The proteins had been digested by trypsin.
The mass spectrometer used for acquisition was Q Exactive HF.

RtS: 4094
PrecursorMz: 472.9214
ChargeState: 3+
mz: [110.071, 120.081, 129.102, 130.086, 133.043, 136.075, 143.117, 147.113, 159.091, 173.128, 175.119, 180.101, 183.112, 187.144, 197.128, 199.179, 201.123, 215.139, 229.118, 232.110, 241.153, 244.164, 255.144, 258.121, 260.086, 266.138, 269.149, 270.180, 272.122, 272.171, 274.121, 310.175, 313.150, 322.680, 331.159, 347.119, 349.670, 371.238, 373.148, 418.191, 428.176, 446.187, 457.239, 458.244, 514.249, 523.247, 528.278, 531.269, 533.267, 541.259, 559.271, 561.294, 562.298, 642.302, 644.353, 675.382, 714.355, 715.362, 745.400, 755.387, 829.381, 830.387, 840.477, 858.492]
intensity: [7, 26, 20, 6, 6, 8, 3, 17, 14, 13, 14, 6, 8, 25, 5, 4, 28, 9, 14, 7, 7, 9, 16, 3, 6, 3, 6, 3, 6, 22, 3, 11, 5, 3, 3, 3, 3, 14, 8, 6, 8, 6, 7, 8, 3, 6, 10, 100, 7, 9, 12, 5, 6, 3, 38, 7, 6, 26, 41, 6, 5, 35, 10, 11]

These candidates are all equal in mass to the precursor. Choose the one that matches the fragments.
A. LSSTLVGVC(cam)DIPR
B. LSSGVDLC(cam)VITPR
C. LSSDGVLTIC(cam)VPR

The answer is C, LSSDGVLTIC(cam)VPR. Matched b and y ions stand at 4 for A, 6 for B and 11 for C.

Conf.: 99%
Identified fragments: 531.269 (y4), 745.400 (y6), 644.353 (y5), 201.123 (b2), 187.144 (int(LT-CO)), 272.171 (y2), 255.144 (y2-NH3), 371.238 (y3), 175.119 (y1), 173.128 (a2), 559.271 (b6), 858.492 (y7), 840.477 (y7-H2O), 215.139 (int(LT)), 541.259 (b6-H2O), 183.112 (b2-H2O), 272.122 (int(DGV)), 133.043 (immonium C(cam)), 755.387 (b8-H2O), 260.086 (int(SDG)), 197.128 (int(VP)), 266.138 (y4++), 274.121 (int(IC(cam))), 347.119 (int(SSDG)), 322.680 (y5++), 270.180 (int(GVL))
Likely also present: IDWAFYK [z=2] - 147.113 (y1), 229.118 (b2), 310.175 (y2), 457.239 (y3), 528.278 (y4), 714.355 (y5), 829.381 (y6)